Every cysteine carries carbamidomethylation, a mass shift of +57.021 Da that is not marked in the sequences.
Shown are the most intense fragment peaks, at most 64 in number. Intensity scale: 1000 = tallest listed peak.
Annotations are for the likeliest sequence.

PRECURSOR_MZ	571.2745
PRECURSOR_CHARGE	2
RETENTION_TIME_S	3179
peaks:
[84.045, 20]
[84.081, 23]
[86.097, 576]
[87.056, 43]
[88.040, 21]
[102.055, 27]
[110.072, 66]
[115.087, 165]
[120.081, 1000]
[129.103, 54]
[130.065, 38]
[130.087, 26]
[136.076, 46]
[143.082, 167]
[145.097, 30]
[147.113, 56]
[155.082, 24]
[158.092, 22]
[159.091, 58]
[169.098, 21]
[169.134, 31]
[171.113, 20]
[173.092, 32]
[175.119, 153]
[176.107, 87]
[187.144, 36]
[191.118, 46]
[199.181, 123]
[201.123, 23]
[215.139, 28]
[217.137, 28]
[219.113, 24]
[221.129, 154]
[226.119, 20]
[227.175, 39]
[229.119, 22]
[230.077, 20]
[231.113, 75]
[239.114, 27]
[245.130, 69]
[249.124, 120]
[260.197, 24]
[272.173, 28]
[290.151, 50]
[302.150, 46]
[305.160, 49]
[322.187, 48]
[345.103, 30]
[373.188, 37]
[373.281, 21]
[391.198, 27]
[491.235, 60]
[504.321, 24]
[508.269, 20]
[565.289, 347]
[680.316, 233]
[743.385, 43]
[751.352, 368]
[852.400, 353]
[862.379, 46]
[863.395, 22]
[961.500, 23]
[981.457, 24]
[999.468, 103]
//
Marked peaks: immonium D at 88.040; a2 at 115.087; immonium F at 120.081; b2 at 143.082; int TA-CO at 145.097; int TA-H2O at 155.082; y1-NH3 at 158.092; immonium W at 159.091; int TA at 173.092; y1 at 175.119; int AF-CO at 191.118; int AF at 219.113; int FT-CO at 221.129; int FT-H2O at 231.113; int FT at 249.124; b3 at 290.151; y2-NH3 at 305.160; y2 at 322.187; b4-H2O at 373.188; b4 at 391.198; y3 at 508.269; y4 at 565.289; y5 at 680.316; y6 at 751.352; y7 at 852.400; y8-H2O at 981.457; y8 at 999.468
First choice: AAFTADGWFR
Estimated confidence: very high
Molecular formula: C54H72N14O14
Precursor error: -0.7 ppm
Bond coverage: 8 of 9
From protein: Cyclohex-1-ene-1-carboxylate:CoA ligase (FRAAL3497, Q0RK20)
Precursor neutral mass: 1140.534 Da
Residues whose order the peaks leave open: none

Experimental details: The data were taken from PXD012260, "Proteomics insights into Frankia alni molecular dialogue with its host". Sample from Frankia alni ACN14a. Conditions of this sample: strain: ACN14a. The protease here was trypsin. The instrument used was Q Exactive.